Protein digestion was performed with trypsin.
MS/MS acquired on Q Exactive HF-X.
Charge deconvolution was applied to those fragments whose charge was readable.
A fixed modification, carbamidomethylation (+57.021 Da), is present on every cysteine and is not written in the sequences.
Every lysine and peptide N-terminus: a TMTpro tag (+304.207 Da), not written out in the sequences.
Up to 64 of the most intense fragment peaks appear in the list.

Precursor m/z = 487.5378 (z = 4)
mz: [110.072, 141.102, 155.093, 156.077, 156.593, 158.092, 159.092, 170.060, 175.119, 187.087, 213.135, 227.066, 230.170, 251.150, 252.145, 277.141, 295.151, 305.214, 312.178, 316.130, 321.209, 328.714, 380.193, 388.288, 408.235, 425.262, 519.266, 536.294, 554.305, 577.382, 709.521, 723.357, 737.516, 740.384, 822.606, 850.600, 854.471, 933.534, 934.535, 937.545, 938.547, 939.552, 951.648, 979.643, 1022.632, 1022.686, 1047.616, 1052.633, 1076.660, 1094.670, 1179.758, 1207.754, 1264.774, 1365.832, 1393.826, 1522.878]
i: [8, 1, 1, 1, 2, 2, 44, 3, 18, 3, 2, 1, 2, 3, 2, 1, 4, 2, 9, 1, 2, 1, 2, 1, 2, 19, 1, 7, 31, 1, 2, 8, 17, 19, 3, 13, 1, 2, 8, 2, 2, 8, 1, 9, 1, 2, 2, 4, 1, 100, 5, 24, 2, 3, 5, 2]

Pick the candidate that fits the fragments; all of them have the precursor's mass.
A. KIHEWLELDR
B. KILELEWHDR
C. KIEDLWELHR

It is C, KIEDLWELHR.

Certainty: very strong, 99%
Ions assigned: immonium H 110.072, y(2)++ 156.593, y(1)-NH3 158.092, immonium W 159.092, y(1) 175.119, y(3)++ 213.135, int. LH 251.150, y(2)-NH3 295.151, cleaved tag 305.214, y(2) 312.178, int. WE 316.130, int. ELH 380.193, y(3)-NH3 408.235, y(3) 425.262, y(4)-H2O 536.294, y(4) 554.305, a(1) 709.521, y(5)-NH3 723.357, b(1) 737.516, y(5) 740.384, a(2) 822.606, b(2) 850.600, a(3) 951.648, b(3) 979.643, b(4)-H2O 1076.660, b(4) 1094.670, a(5) 1179.758, b(5) 1207.754, a(6) 1365.832, b(6) 1393.826, b(7) 1522.878